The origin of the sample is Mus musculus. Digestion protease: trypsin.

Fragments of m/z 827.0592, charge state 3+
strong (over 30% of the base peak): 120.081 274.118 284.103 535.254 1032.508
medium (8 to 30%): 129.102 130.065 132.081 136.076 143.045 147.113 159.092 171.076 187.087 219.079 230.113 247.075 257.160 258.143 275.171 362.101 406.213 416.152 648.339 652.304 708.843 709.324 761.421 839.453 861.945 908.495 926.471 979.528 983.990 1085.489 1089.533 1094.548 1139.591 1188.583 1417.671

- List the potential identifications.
  1) DWNPDEPRDFIDAFLIEMQK (confidence 99%)

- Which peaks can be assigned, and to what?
  F immonium = 120.08, y1-H2O = 129.10, y1 = 147.11, W immonium = 159.09, y2-H2O = 257.16, y2-NH3 = 258.14, a2 = 274.12, y2 = 275.17, b2-H2O = 284.10, y3 = 406.21, b3 = 416.15, y4 = 535.25, y5 = 648.34, y6 = 761.42, y14^2+ = 861.95, y7 = 908.50, y15^2+ = 926.47, y8 = 979.53, y16^2+ = 983.99, y17^2+ = 1032.51, y18^2+ = 1089.53, y9 = 1094.55

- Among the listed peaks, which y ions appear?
  y1, y2, y3, y4, y5, y6, y7, y8, y9, y14, y15, y16, y17 and y18.